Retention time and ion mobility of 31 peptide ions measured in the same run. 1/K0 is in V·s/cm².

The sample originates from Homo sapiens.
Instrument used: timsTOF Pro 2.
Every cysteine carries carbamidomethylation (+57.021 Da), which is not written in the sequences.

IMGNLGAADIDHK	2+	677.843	48.7	1.028
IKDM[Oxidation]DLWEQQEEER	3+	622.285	48.0	0.865
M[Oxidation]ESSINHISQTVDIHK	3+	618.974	43.6	0.905
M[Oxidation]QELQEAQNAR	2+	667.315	30.3	0.964
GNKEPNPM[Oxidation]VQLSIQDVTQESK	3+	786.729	60.9	0.949
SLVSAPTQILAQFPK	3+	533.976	88.5	0.858
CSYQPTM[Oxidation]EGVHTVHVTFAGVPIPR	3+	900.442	69.7	1.070
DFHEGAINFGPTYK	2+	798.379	62.1	1.065
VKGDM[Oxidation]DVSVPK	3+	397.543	29.8	0.789
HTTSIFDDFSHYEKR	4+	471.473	57.1	0.792
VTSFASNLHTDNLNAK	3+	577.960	50.6	0.898
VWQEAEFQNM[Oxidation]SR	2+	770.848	50.2	1.035
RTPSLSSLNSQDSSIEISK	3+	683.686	57.6	0.918
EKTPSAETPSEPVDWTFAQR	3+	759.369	64.8	0.952
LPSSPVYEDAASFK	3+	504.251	63.8	0.788
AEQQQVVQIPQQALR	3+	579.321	61.1	0.884
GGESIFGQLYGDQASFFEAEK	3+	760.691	78.7	1.001
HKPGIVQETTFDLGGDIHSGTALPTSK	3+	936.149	63.5	1.065
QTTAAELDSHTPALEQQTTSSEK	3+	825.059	48.9	0.978
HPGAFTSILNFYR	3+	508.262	78.2	0.824
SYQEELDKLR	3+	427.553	50.2	0.784
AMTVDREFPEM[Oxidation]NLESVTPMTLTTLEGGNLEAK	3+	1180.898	90.7	1.150
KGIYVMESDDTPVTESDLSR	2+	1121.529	62.8	1.253
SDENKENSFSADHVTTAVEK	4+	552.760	41.2	0.884
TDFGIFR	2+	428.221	64.2	0.791
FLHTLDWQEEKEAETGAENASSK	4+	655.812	58.1	0.943
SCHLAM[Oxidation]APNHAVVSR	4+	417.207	29.3	0.818
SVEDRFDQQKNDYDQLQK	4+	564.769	46.4	0.855
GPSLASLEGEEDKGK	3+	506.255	46.6	0.818
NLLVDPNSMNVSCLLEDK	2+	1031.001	91.7	1.211
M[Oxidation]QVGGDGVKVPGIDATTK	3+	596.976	54.3	0.852